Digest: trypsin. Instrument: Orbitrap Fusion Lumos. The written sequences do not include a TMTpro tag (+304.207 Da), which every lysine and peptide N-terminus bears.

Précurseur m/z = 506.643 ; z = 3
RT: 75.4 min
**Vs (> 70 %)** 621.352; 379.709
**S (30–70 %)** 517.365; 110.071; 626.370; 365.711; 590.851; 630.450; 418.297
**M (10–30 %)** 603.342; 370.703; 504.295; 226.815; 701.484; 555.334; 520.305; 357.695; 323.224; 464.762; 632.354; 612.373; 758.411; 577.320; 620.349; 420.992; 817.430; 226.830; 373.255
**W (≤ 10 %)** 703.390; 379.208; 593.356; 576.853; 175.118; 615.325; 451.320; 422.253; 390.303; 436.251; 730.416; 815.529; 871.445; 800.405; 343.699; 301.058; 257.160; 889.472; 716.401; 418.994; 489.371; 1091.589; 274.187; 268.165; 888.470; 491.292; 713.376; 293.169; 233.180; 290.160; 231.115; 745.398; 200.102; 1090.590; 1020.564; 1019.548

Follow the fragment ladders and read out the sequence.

The precursor at m/z 506.643, charge 3+, has a neutral mass of 1516.907 Da.

Starting from water plus a proton (19.018), the y series reads from the C-terminus:
y1 175.118: +156.100 = R
y2 274.187: +99.069 = V
y3 373.255: +99.068 = V
y4 504.295: +131.040 = M
y5 632.354: +128.059 = Q
y6 703.390: +71.036 = A
y7 817.430: +114.040 = N
y8 888.470: +71.040 = A
End of the y ladder to MH+: 629.44 = unidentified residues

b ladder (N-terminus first), start = proton (1.007):
b1 418.297: +417.290 = L/I with the terminal +304.21
b2 517.365: +99.068 = V
b3 630.450: +113.085 = L/I
b4 701.484: +71.034 = A
b5 815.529: +114.045 = N

It matches LVLANAQMVVR, which is 1516.908 Da by calculation. The masses do not tell L from I, so that choice is not read from the ladders.

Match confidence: secure
Annotated peaks:
- b2, 517.365
- b3, 630.450
- b1, 418.297
- y4, 504.295
- b4, 701.484
- y5, 632.354
- y7, 817.430
- y3, 373.255
- y6, 703.390
- y1, 175.118
- y5-NH3, 615.325
- a1, 390.303
- b5, 815.529
- y8-NH3, 871.445
- y7-NH3, 800.405
- y2-NH3, 257.160
- a2, 489.371
- y2, 274.187
- y8, 888.470